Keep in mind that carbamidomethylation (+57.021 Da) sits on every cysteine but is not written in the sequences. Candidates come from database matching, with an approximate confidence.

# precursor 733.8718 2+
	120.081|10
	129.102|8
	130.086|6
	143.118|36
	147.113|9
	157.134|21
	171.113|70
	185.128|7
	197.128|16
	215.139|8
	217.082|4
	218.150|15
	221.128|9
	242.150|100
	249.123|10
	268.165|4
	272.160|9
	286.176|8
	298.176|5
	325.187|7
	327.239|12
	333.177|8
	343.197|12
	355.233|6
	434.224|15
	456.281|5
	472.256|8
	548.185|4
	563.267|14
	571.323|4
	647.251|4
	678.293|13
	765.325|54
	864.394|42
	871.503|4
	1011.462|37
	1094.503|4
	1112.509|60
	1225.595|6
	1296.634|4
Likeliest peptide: GLAITFVSDETDAK, 0.99
Modified residues: none; Calculated mass: 1465.7300 Da; Matched intensity: 91%; Backbone bonds with an ion: 12 of 13; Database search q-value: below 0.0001; Protein's organism: Dicentrarchus labrax; Neutral mass: 1465.729 Da
Fragment matches: {"120.081": "imm F", "129.102": "y1-H2O", "130.086": "y1-NH3", "143.118": "a2", "147.113": "y1", "157.134": "int. LA-CO", "171.113": "b2", "185.128": "int. LA", "197.128": "int. IT-H2O", "215.139": "int. IT", "217.082": "int. TD", "218.150": "y2", "221.128": "int. TF-CO", "242.150": "b3", "249.123": "int. TF", "268.165": "int. AIT-H2O", "286.176": "int. AIT", "327.239": "a4", "333.177": "y3", "355.233": "b4", "434.224": "y4", "456.281": "b5", "563.267": "y5", "678.293": "y6", "765.325": "y7", "864.394": "y8", "1011.462": "y9", "1094.503": "y10-H2O", "1112.509": "y10", "1225.595": "y11", "1296.634": "y12"}

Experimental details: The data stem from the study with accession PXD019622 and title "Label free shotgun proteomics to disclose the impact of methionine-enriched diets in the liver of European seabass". Species sampled: Dicentrarchus labrax. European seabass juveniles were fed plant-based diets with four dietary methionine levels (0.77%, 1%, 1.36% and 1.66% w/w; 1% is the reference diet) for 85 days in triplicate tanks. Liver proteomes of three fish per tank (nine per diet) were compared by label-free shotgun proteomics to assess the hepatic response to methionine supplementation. Recorded for this sample: material: liver; time: 85 days of feeding. Digestion enzyme: trypsin. Mass spectrometer used: Q Exactive.